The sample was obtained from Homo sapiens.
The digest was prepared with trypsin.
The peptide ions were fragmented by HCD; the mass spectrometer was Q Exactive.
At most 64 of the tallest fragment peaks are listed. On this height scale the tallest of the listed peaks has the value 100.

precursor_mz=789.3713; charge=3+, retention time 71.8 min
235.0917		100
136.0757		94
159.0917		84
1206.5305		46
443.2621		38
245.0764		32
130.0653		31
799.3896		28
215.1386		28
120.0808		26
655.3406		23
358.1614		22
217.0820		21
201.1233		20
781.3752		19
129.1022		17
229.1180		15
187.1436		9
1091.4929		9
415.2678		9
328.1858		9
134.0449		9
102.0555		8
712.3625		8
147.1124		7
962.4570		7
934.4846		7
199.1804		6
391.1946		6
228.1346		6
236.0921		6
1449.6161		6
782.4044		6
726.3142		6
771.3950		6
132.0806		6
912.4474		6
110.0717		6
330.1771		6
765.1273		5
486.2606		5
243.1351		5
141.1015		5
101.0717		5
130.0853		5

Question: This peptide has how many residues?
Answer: Length: 20 residues.

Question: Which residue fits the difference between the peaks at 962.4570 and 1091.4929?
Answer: A gap of 129.0359 fits glutamate (E), residue mass 129.0426.

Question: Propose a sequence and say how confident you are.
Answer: {"R[+10.0083]YLPDGSYEDWGVDELIITD": "secure"}

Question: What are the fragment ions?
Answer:
imm E 102.0555
y1 134.0449
imm Y 136.0757
imm W 159.0917
internal IT-CO 187.1436
internal IT 215.1386
y2-H2O 217.0820
y2 235.0917
internal EL 243.1351
internal ED 245.0764
b2 330.1771
internal DEL 358.1614
b7-H2O(2+) 391.1946
a3 415.2678
b3 443.2621
b5 655.3406
b6 712.3625
a7 771.3950
b7-H2O 781.3752
b7 799.3896
b8 962.4570
b9 1091.4929
b10 1206.5305
b12 1449.6161

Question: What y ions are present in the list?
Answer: y1 and y2.